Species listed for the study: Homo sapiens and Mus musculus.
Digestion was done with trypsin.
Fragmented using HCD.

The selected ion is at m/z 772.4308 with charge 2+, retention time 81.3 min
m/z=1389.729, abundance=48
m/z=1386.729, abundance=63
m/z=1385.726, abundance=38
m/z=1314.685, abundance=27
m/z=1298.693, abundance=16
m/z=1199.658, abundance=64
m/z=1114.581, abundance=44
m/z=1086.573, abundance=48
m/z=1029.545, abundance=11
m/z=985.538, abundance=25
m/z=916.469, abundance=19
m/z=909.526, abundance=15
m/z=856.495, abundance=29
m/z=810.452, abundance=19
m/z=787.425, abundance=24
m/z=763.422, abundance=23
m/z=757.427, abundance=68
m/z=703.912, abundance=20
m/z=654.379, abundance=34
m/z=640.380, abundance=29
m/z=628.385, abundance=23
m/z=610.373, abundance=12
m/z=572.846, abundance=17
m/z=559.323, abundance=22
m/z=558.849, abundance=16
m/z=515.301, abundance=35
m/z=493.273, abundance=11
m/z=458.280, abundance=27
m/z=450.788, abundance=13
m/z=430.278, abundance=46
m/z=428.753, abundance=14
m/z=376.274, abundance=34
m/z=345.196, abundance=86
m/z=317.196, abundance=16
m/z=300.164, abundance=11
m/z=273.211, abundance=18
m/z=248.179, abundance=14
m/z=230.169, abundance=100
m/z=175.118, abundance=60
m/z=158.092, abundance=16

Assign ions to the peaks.
175.12 y1 +R; 317.20 y3 +AA; 430.28 y4 +L; 559.32 y5 +E; 787.43 y7 +VE; 916.47 y8 +E; 1029.55 y9 +L; 1086.57 y10 +G; 1199.66 y11 +L; 345.20 b1 +(tmt)-D; 458.28 b2 +L; 515.30 b3 +G; 628.39 b4 +L; 757.43 b5 +E; 856.50 b6 +V; 985.54 b7 +E; 1114.58 b8 +E; 1298.69 b10 +LA; 158.09 y1-17; 300.16 y3-17; 610.37 b4-18; 763.42 precursor-18^2; 230.17 intact tag

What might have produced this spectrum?
(tmt)-DLGLEVEELAAR
ID confidence: 99%
Close rivals: none in contention

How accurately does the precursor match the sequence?
By calculation the m/z is 772.4301, which means an error of +0.9 ppm.

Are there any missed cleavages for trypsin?
There are none.

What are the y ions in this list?
y1, y3, y4, y5, y7, y8, y9, y10 and y11.

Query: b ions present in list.
b1, b2, b3, b4, b5, b6, b7, b8 and b10.